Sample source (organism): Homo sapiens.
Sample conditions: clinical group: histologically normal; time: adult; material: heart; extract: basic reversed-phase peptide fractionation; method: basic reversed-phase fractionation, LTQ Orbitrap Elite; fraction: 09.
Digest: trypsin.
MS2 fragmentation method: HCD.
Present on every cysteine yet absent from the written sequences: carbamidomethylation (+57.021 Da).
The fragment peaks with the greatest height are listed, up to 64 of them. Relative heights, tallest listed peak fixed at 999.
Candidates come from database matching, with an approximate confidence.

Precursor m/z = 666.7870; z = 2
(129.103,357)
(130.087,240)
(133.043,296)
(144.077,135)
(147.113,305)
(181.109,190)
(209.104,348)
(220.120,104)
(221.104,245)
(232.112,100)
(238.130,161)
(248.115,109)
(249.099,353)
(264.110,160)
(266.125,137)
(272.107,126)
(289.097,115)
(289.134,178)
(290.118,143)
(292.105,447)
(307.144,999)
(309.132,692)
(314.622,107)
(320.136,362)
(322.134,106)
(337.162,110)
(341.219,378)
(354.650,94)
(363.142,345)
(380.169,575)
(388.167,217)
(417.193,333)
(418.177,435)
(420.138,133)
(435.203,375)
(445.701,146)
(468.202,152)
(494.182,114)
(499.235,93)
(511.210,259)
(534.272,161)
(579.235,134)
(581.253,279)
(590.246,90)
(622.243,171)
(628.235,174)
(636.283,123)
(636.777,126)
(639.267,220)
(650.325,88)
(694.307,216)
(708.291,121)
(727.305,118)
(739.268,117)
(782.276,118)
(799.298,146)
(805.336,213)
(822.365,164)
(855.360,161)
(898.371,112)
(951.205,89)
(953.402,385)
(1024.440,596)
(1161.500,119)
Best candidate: (+43.01)-QHAMQCVQCK
Certainty: firm, 99%
Mods: carbamylation on the N-terminus
Share of listed intensity explained: 73%
Measured neutral mass: 1331.559 Da
Interpreted peaks: y(1)-H2O = 129.103 | y(1)-NH3 = 130.087 | C(cam) immonium = 133.043 | a(1) = 144.077 | y(1) = 147.113 | int HA-CO = 181.109 | int HA = 209.104 | int QC = 289.097 | y(2)-H2O = 289.134 | y(2)-NH3 = 290.118 | b(2)-NH3 = 292.105 | y(2) = 307.144 | b(2) = 309.132 | b(5)^2 = 320.136 | b(3)-NH3 = 363.142 | b(3) = 380.169 | int QCV = 388.167 | y(3)-H2O = 417.193 | y(3)-NH3 = 418.177 | int MQC = 420.138 | y(3) = 435.203 | int HAMQ = 468.202 | b(4)-NH3 = 494.182 | b(4) = 511.210 | y(4) = 534.272 | y(9)^2 = 581.253 | b(5)-NH3 = 622.243 | b(5) = 639.267 | y(5) = 694.307 | b(6)-NH3 = 782.276 | b(6) = 799.298 | y(6)-NH3 = 805.336 | y(6) = 822.365 | b(7) = 898.371 | y(7) = 953.402 | y(8) = 1024.440 | y(9) = 1161.500